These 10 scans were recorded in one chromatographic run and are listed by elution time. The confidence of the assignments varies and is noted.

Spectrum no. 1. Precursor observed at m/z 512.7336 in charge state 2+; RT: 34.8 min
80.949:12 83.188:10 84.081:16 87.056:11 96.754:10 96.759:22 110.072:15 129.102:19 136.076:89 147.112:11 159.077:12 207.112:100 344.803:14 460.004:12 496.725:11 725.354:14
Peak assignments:
mz,ion
147.112,y1
129.102,y1-H2O
84.081,Imm-K-NH3
Candidate: KM(ox)QEEESK, 0.55

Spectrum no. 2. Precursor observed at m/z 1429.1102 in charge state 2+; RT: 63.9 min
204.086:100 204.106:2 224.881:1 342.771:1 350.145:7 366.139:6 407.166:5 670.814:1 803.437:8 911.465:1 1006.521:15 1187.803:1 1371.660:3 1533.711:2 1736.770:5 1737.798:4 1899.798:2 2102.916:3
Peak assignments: no assignments
Candidate: no confident match

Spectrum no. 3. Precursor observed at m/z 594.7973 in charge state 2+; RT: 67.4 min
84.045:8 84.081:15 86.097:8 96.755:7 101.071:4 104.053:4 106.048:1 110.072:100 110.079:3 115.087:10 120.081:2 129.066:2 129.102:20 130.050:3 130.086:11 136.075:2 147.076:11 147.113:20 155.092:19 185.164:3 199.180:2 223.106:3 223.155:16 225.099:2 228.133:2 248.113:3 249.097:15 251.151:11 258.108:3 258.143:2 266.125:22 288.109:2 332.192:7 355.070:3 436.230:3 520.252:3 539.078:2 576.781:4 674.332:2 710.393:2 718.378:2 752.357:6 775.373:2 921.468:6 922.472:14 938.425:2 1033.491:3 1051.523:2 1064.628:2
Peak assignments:
mz,ion
147.113,y1
674.332,y6
775.373,y7
938.425,y8
1051.523,y9
251.151,b2
129.102,y1-H2O
130.086,y1-NH3
223.155,a2
84.045,Imm-E-H2O
84.081,Imm-K-NH3
86.097,Imm-L/I
110.072,Imm-H
136.075,Imm-Y
Candidate: HIYTPEDVSK, 0.70

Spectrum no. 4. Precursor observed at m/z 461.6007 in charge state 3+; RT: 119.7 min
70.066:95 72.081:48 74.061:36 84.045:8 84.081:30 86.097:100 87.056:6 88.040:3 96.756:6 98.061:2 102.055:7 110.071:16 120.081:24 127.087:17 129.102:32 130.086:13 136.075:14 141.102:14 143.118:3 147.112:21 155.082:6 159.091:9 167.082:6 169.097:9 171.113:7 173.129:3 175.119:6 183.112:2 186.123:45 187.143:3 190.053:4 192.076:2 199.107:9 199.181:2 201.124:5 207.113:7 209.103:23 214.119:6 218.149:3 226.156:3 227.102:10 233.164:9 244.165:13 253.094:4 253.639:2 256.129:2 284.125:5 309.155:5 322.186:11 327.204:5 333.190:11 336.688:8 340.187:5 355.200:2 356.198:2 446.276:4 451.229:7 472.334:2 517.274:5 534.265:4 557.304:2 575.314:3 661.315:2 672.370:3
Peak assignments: no assignments
Candidate: no peptide assigned

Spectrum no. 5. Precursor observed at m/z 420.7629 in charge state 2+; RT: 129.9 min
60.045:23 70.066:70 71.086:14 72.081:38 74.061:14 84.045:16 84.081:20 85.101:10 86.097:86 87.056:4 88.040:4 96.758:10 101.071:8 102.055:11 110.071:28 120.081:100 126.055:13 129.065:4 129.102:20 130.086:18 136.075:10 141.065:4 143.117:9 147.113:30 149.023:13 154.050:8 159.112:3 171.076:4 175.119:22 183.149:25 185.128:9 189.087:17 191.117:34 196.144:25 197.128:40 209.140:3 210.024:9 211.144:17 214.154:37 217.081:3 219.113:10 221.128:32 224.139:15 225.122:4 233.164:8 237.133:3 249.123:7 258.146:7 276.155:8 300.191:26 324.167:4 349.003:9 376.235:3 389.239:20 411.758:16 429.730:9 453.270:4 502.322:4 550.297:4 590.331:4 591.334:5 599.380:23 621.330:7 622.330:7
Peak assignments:
mz,ion
147.113,y1
276.155,y2
389.239,y3
502.322,y4
599.380,y5
300.191,y5++
129.102,y1-H2O
130.086,y1-NH3
258.146,y2-H2O
224.139,b2-H2O
225.122,b2-NH3
101.071,a1
214.154,a2
411.758,prec-H2O++
453.270,PILE internal
70.066,Imm-P
84.045,Imm-E-H2O
84.081,Imm-K-NH3
86.097,Imm-L/I
102.055,Imm-E
Candidate: QLPILEK, 0.85
Elemental formula: C39H69N9O11
Residues the ladder does not order: Q1-L2

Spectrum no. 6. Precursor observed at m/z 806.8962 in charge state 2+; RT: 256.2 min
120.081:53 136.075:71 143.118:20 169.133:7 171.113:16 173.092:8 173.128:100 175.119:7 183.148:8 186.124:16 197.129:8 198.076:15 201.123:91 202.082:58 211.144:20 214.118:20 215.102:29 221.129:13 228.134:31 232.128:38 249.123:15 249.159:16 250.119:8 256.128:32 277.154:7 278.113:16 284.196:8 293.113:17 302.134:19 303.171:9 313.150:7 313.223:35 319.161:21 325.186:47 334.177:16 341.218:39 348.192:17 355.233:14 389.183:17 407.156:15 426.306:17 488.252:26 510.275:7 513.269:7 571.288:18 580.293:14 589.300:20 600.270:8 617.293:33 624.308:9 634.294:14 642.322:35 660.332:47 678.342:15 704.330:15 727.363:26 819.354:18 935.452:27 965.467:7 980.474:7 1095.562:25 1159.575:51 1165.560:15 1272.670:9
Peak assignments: no assignments
Candidate: no peptide assigned

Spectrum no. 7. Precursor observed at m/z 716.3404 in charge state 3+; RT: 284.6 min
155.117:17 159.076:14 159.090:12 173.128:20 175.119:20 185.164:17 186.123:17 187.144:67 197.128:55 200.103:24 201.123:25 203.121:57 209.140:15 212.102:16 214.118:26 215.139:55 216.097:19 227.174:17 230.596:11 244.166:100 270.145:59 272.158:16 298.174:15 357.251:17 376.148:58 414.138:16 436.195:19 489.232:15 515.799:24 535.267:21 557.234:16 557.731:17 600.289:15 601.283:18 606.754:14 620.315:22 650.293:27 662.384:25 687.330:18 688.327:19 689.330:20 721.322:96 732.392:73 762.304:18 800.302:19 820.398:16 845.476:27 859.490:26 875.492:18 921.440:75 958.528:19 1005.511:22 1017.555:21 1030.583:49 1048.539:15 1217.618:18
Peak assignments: no assignments
Candidate: no peptide assigned

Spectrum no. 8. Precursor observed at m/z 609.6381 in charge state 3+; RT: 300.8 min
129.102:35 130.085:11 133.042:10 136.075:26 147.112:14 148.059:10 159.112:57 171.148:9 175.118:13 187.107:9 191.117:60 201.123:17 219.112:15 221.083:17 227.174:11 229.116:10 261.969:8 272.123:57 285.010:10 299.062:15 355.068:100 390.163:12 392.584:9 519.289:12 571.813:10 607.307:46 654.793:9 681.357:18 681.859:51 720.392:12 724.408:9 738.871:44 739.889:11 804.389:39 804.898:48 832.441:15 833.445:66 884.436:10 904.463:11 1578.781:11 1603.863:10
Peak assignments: no assignments
Candidate: unidentified

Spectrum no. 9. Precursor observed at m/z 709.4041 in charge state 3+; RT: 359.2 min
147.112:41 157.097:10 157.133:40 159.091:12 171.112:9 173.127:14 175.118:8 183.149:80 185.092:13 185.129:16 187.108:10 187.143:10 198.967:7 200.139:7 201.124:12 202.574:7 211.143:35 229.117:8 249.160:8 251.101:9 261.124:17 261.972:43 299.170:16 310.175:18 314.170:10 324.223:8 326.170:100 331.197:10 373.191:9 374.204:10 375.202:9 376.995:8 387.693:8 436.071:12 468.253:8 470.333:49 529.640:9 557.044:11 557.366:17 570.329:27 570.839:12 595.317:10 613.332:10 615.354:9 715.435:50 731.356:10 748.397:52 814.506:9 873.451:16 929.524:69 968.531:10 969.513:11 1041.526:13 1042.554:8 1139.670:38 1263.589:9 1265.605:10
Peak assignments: no assignments
Candidate: not identified

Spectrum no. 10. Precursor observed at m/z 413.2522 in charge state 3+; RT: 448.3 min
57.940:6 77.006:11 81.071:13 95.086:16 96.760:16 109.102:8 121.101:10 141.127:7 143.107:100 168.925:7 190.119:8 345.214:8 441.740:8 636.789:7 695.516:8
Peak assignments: no assignments
Candidate: not identified

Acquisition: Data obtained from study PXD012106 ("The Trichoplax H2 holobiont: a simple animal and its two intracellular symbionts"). Source organism: Trichoplax sp. H2. Conditions of this sample: material: whole animals. Protease for the digest: trypsin. Mass spectrometer Q Exactive, fragmentation HCD.